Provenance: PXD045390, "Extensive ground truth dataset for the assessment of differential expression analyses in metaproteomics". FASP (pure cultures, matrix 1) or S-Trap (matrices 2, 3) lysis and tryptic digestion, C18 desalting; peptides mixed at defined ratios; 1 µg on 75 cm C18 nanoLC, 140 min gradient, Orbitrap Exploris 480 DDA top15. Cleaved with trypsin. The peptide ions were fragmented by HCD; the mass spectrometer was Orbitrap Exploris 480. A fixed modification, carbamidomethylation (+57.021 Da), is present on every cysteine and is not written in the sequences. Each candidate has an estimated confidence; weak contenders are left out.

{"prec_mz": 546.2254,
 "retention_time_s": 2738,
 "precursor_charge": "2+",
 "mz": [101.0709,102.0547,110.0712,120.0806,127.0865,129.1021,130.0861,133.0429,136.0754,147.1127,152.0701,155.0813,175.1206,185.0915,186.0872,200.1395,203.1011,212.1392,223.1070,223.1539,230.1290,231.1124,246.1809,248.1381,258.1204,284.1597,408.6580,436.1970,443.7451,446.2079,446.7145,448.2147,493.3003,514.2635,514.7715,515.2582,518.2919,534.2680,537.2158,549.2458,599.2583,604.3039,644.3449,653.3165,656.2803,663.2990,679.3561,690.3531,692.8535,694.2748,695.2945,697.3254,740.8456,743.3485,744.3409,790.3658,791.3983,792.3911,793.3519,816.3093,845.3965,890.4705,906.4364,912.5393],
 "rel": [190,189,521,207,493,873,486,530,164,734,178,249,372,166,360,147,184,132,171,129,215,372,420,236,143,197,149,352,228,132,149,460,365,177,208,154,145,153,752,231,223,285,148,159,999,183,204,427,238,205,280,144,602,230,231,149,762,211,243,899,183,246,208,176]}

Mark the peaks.
y1 +R at 175.12 | y3 +CT at 436.20 | y4 +Y at 599.26 | y5 +G at 656.28 | y6 +C at 816.31 | y6^2+ at 408.66 | b2-H2O at 258.12 | a1 at 101.07 | a2 at 248.14 | p-H2O^2+ at 537.22 | immonium F at 120.08 | immonium C(cam) at 133.04 | immonium Y at 136.08

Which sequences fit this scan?
QFCGYCTR 0.99

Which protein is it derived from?
Glutaredoxin (grxC, Q1MBA6, Rhizobium johnstonii), residues 10 to 17 (other genes whose proteins hold it: 5).